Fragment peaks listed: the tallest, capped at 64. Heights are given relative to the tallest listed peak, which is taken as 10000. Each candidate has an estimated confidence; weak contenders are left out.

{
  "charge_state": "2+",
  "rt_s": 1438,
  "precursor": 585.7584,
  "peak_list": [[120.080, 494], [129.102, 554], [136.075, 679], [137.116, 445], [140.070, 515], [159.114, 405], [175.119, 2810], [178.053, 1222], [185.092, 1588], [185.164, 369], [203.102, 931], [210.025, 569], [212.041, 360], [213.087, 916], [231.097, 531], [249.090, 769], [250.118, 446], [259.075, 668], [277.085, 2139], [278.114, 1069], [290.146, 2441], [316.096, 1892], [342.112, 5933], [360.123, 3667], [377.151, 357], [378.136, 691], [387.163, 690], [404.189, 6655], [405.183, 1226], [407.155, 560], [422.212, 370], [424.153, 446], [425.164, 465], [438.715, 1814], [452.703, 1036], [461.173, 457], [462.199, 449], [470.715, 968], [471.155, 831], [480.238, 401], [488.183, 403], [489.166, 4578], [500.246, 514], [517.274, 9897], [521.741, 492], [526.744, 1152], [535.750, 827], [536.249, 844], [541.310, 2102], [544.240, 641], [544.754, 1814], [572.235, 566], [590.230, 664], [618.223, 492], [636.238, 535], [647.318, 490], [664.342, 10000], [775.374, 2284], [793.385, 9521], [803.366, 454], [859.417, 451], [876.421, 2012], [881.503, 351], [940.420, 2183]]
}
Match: ETM[Oxidation]Q[Deamidated]FLNDR
Reliability: 99%
Modified residues: oxidation on M3 and deamidation on Q4 | Elemental formula: C48H75N13O19S | Precursor mass error: -0.0 ppm | Share of listed intensity explained: 67% | Bond coverage: 7 of 8
Fragment annotation: 175.119 (y1); 290.146 (y2); 404.189 (y3); 517.274 (y4); 664.342 (y5); 793.385 (y6); 940.420 (y7); 470.715 (y7++); 231.097 (b2); 378.136 (b3); 387.163 (y3-NH3); 500.246 (y4-NH3); 647.318 (y5-NH3); 775.374 (y6-H2O); 876.421 (y7-CH4SO); 438.715 (y7-CH4SO++); 462.199 (y7-NH3++); 213.087 (b2-H2O); 360.123 (b3-H2O); 489.166 (b4-H2O); 636.238 (b5-H2O); 203.102 (a2); 249.090 (int. TM[Oxidation]); 277.085 (int. M[Oxidation]Q[Deamidated]); 424.153 (int. M[Oxidation]Q[Deamidated]F); 120.080 (immonium F)

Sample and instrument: Species sampled: Homo sapiens. Conditions of this sample: strain: PC-3; material: cells; extract: streptavidin pull-down of APEX-biotinylated proteins; silac mix: light empty-vector APEX control and heavy APEX-G3BP1. The enzyme used for digestion was trypsin. MS2 spectra: HCD, acquired on Orbitrap Fusion Lumos.